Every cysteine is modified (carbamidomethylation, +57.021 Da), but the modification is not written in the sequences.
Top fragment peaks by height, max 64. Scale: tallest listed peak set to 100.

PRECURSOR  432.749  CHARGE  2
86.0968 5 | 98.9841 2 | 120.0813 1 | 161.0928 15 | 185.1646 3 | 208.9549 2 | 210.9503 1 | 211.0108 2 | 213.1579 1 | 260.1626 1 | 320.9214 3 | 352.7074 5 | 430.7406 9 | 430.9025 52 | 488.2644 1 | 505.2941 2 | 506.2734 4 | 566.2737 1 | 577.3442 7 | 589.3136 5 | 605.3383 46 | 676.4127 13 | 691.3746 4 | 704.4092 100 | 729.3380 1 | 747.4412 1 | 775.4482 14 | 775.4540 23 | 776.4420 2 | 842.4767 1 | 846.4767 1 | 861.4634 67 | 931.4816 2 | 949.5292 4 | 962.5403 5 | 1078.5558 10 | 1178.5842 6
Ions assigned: 161.0928 y2 | 260.1626 y3 | 506.2734 b4 | 605.3383 b5 | 704.4092 b6 | 352.7074 b6++ | 775.4482 b7 | 488.2644 b4-H2O | 577.3442 a5 | 676.4127 a6
What it could be:
1. RYVSVVAA | high
Theoretical neutral mass: 863.4865 Da | Matched intensity: 49% | Backbone bonds with an ion: 4 of 7 | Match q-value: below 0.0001 | Organism: Pseudomonas fluorescens | Precursor neutral mass: 863.483 Da | Order not shown by the fragments: R1-S4

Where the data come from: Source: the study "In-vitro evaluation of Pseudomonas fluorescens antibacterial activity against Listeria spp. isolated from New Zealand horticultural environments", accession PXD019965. The analysed material came from Pseudomonas fluorescens. Cultures grown 24 h in BHI broth, pelleted; whole-cell lysates urea-denatured, cysteines alkylated with iodoacetamide, trypsin digested; nanoLC-MS/MS on TripleTOF 6600 with information-dependent acquisition, ProteinPilot search against UniProt P. fluorescens. The proteins were cleaved with trypsin. Measured on TripleTOF 6600.